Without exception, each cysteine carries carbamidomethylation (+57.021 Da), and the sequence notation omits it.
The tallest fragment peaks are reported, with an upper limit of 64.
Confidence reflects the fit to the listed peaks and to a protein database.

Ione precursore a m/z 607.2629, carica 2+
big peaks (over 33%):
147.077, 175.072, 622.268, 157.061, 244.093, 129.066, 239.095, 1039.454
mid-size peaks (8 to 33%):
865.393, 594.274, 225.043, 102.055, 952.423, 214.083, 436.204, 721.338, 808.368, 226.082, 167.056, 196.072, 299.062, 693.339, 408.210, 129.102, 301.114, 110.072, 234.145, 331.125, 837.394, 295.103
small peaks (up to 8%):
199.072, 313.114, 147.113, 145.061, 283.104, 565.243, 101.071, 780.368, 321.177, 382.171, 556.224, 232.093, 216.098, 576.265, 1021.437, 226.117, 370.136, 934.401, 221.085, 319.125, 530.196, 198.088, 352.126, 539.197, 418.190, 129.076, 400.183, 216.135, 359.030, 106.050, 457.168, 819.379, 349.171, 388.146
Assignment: SSSSGSVGES(+27.99)SSK
Confidence in the match: 60%
Other possibilities: SSSSGSVGESS(+27.99)SK (30%)
Localization is not certain.
Protein match: Keratin, type I cytoskeletal 10 (KRT10, P13645)
Residues: 568-580
Labelled peaks (best match): y1 = 147.113; y2 = 234.145; y3 = 321.177; y4 = 436.204; y5 = 565.243; y6 = 622.268; y7 = 721.338; y8 = 808.368; y9 = 865.393; y10 = 952.423; y11 = 1039.454; b2 = 175.072; y1-H2O = 129.102; y2-H2O = 216.135; y4-H2O = 418.190; y11-H2O = 1021.437; b2-H2O = 157.061; b3-H2O = 244.093; b4-H2O = 331.125; b5-H2O = 388.146; a2 = 147.077; int. SG = 145.061; int. SSG-H2O = 214.083; int. SSG = 232.093; int. SSSG = 319.125; Imm-E = 102.055

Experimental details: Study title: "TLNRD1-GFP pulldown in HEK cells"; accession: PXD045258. Sample source (organism): Homo sapiens. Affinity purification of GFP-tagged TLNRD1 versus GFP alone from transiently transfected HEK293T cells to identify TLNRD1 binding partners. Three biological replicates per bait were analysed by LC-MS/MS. Conditions of this sample: strain: HEK293T; material: cell lysate; genotype: transient expression of GFP-TLNRD1; treatment: GFP-TLNRD1 bait; medium: DMEM with 10% fetal bovine serum; extract: GFP-Trap pulldown. Proteins were digested with trypsin. The spectra come from Orbitrap Fusion Lumos, and fragmentation was by HCD.